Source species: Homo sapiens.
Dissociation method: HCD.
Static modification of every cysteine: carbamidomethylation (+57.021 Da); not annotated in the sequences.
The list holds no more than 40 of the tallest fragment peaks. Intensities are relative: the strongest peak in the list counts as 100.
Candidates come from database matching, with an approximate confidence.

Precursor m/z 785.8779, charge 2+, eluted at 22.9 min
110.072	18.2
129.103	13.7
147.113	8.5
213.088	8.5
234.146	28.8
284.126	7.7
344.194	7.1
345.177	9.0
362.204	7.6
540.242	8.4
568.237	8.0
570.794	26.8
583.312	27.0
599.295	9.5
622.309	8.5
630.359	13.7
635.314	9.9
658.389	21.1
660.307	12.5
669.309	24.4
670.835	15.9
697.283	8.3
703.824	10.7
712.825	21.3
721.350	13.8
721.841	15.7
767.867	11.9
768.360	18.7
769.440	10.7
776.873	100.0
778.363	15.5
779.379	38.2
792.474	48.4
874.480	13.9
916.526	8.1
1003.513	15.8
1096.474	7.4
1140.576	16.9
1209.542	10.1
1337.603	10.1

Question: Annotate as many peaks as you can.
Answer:
mz,ion
147.113,y1+
234.146,y2+
362.204,y3+
874.480,y7+
1003.513,y8+
1140.576,y9+
570.794,y9++
635.314,y10++
670.835,y11++
721.350,y12++
568.237,b5+
697.283,b6+
1096.474,b9+
1209.542,b10+
1337.603,b11+
669.309,b11++
712.825,b12++
129.103,y1-H2O+
344.194,y3-H2O+
345.177,y3-NH3+
213.088,b2-H2O+
284.126,b3-H2O+
660.307,b11-H2O++
703.824,b12-H2O++
540.242,a5+
776.873,prec-H2O++
110.072,immonium H

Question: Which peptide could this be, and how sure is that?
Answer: ETAEHENRELQSK
Estimated probability: 0.99

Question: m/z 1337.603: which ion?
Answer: m/z 1337.603 is due to b11+, that is, the first 11 residues (ETAEHENRELQ), charge 1+.

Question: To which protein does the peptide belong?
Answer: Equilibrative nucleobase transporter 1 (SLC43A3, Q8NBI5), residues 237 to 249.

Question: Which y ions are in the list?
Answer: y1, y2, y3, y7, y8, y9, y10, y11 and y12.

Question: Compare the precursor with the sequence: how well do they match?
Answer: The theoretical m/z is 785.8764, which gives an error of +1.9 ppm.